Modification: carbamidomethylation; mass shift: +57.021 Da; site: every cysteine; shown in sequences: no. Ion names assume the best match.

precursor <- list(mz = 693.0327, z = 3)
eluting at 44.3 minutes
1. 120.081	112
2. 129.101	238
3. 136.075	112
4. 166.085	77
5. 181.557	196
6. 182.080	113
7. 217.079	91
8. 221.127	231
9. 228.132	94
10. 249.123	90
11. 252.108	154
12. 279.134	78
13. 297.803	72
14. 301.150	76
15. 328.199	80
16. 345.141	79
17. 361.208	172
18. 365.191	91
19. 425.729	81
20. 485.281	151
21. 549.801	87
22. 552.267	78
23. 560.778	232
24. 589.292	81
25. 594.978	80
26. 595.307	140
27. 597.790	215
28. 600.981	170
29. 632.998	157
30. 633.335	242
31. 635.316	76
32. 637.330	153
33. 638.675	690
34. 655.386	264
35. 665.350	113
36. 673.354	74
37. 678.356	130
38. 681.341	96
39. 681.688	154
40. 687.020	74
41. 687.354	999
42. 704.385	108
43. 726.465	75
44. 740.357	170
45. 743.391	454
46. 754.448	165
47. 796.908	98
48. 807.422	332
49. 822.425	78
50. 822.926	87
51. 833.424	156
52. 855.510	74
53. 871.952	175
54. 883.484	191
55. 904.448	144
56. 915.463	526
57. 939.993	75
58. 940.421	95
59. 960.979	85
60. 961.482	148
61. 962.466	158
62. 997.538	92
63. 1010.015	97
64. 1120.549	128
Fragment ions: y(1) 182.080; y(5)++ 361.208; y(6)++ 425.729; y(9)++ 597.790; y(12)++ 740.357; y(13)++ 796.908; y(15)++ 904.448; y(16)++ 960.979; b(4) 485.281; b(6) 655.386; b(6)++ 328.199; b(7) 754.448; b(8) 883.484; b(9) 997.538; b(10)++ 549.801; y(5)-NH3 704.385; y(6)-NH3 833.424; y(7)-H2O 961.482; y(7)-NH3 962.466; y(9)-NH3++ 589.292; b(16)-NH3++ 939.993; parent-H2O+++ 687.020; parent-NH3+++ 687.354; internal ENT 345.141; imm Y 136.075
Top hit: RLSQIGVENTEENRRLY
Probability correct: 99%
Other candidates: none
Modified residues: none
Molecular formula: C87H145N29O30
Theoretical neutral mass: 2076.0712 Da
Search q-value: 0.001
From protein: Fructose-bisphosphate aldolase C (ALDOC, P09972)
Location: 43-59
Species: Homo sapiens
Neutral mass: 2076.076 Da
Specificity: one end was not made by the enzyme

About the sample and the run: The material is from Homo sapiens. Digestion protease: chymotrypsin. Setup: Orbitrap Eclipse, HCD.